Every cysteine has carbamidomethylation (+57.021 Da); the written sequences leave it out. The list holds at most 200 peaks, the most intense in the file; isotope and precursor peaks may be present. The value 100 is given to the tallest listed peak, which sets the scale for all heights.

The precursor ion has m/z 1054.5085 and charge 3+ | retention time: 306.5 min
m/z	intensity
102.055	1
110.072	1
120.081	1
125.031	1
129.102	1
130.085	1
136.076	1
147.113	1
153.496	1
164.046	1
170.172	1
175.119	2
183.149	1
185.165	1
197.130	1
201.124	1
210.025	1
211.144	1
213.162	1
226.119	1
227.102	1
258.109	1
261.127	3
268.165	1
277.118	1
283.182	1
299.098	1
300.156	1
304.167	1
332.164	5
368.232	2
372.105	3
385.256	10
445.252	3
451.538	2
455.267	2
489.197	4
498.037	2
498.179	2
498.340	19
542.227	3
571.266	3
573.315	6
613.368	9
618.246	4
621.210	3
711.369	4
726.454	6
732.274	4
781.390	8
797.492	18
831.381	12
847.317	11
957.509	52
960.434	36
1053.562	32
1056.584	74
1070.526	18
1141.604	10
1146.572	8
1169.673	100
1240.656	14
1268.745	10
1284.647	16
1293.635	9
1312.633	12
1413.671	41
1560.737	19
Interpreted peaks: {"175.119": "y1 +R", "385.256": "y3 +PL", "498.340": "y4 +L", "613.368": "y5 +D", "726.454": "y6 +L", "797.492": "y7 +A", "957.509": "y8 +C", "1056.584": "y9 +V", "1169.673": "y10 +I", "1268.745": "y11 +V", "261.127": "b2 +M(+15.99)L", "332.164": "b3 +A", "445.252": "b4 +I", "573.315": "b5 +Q", "831.381": "b7 +EE", "960.434": "b8 +E", "368.232": "y3-NH3", "197.130": "b2-CH4SO", "268.165": "b3-CH4SO", "304.167": "a3", "183.149": "internal-LP-CO", "185.165": "internal-VI-CO", "211.144": "internal-LP", "213.162": "internal-VI", "227.102": "internal-EP", "258.109": "internal-QE", "277.118": "internal-EF", "300.156": "internal-ALD", "489.197": "internal-PEFD", "618.246": "internal-PEFDE", "102.055": "Imm-E", "120.081": "Imm-F"}
Proposed sequence: M(+15.99)LAIQEEEPEFDENDSVIVCALDLPLR (confident, 99%)
Mods: oxidation on M1 | Formula: C136H217N33O49S2 | Calculated monoisotopic mass: 3160.4944 Da | Precursor mass error: +2.9 ppm | Bonds covered: 16 of 26 | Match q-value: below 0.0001

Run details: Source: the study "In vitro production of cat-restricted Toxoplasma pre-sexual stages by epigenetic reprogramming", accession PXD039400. The study's record names Homo sapiens and Toxoplasma gondii RH. Experimental condition: strain: RH AP2XII-1 mAID / AP2XI-2 mAID; material: infected human foreskin fibroblast cells; genotype: AP2XII-1 and AP2XI-2 conditional double knockdown (auxin-inducible degron); treatment: indole-3-acetic acid (AP2 depletion); time: 48 h; medium: DMEM with 10% fetal bovine serum. The sample was digested using trypsin. MS instrument: Q Exactive HF.